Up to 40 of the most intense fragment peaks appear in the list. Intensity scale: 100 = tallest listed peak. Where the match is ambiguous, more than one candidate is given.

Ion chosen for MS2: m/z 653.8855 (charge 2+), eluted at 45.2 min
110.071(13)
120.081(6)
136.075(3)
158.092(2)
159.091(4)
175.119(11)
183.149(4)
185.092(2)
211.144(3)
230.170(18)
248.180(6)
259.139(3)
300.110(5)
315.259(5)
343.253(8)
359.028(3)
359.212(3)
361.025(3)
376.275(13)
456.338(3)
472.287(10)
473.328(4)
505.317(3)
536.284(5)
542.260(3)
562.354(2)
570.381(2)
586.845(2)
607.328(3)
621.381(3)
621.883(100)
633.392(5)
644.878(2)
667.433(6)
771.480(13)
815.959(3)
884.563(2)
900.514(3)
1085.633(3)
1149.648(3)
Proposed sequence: [+229.1629]-ILSLDLM[+15.9949]TR
ID confidence: 99%
Other contenders: none in contention
PTMs: a TMT 6/10/11-plex tag on the N-terminus and oxidation on M7; Precursor error: +2.7 ppm; Explained intensity: 64%; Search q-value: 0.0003
Peak identities:
621.883 → p-CH4SO²⁺
230.170 → whole tag
771.480 → b5
175.119 → y1
472.287 → y4-CH4SO
343.253 → b1
536.284 → y4
315.259 → a1
900.514 → y8-CH4SO
259.139 → y2-NH3
456.338 → b2
644.878 → p-H2O²⁺
884.563 → b6
158.092 → y1-NH3

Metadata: Sample from Oceanidesulfovibrio marinus. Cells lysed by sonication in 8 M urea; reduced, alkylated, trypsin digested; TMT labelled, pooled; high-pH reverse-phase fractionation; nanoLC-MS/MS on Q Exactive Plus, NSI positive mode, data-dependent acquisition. Experimental condition: run type: fraction series; strain: CS1; material: cells. Protease: trypsin. Precursors were fragmented using HCD; instrument: Q Exactive Plus.